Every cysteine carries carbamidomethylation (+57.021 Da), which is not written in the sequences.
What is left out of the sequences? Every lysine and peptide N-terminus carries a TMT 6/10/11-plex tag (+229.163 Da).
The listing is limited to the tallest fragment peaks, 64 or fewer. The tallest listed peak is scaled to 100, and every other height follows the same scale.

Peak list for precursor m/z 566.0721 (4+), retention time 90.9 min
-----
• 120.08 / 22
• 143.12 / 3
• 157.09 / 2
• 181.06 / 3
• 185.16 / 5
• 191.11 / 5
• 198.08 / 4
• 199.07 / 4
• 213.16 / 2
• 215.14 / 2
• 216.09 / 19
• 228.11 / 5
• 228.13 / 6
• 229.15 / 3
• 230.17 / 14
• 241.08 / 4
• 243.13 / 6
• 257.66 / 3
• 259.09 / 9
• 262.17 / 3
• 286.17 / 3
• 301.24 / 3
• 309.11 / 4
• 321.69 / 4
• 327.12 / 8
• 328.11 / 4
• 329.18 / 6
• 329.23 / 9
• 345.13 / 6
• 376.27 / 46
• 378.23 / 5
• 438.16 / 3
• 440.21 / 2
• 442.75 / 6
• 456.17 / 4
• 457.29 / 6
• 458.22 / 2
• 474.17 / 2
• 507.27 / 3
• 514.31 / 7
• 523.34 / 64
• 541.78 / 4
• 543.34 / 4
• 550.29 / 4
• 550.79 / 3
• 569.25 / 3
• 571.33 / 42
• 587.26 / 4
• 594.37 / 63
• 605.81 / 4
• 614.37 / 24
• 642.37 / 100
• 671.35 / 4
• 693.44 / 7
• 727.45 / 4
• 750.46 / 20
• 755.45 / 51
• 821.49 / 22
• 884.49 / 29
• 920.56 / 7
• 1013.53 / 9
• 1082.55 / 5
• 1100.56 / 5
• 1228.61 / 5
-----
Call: VQGGALEESQLVAGVAFK
Est. probability: 99%
Formula: C96[13C]8H171N23[15N]2O30 | Calculated mass: 2260.2833 Da | Mass error: -10.6 ppm | Share of listed intensity explained: 88% | Bond coverage: 17 of 17 | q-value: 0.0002 | From protein: T-complex protein 1 subunit eta (Cct7, P80313) | Location: 200-217 | Measured neutral mass: 2260.259 Da | Residues the ladder does not order: none
Peak identities: F immonium (120.08), GV internal (157.09), LV-CO internal (185.16), SQ-H2O internal (198.08), LV internal (213.16), LE-CO internal (215.14), SQ internal (216.09), VAG internal (228.13), intact tag (230.17), EE-H2O internal (241.08), LE internal (243.13), EE internal (259.09), y2++ (262.17), a1 (301.24), ESQ-H2O internal (327.12), SQL internal (329.18), b1 (329.23), ESQ internal (345.13), y1 (376.27), b2 (457.29), ESQL internal (458.22), EESQ internal (474.17), b3 (514.31), y2 (523.34), a4 (543.34), b4 (571.33), y3 (594.37), a5 (614.37), b5 (642.37), y4 (693.44), a6 (727.45), y5 (750.46), b6 (755.45), y6 (821.49), b7 (884.49), y7 (920.56), b8 (1013.53), b9-H2O (1082.55), b9 (1100.56), b10 (1228.61)

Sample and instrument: Organism of origin: Mus musculus. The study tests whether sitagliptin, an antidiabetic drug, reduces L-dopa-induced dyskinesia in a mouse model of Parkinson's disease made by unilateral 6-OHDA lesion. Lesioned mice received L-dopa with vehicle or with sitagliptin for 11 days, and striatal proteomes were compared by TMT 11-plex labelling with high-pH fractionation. Conditions of this sample: run type: fraction series; material: striatum; mixed conditions: vehicle + L-dopa and sitagliptin + L-dopa; fraction: fraction 05. The digestion used trypsin. Which instrument and fragmentation? Orbitrap Exploris 240 and HCD.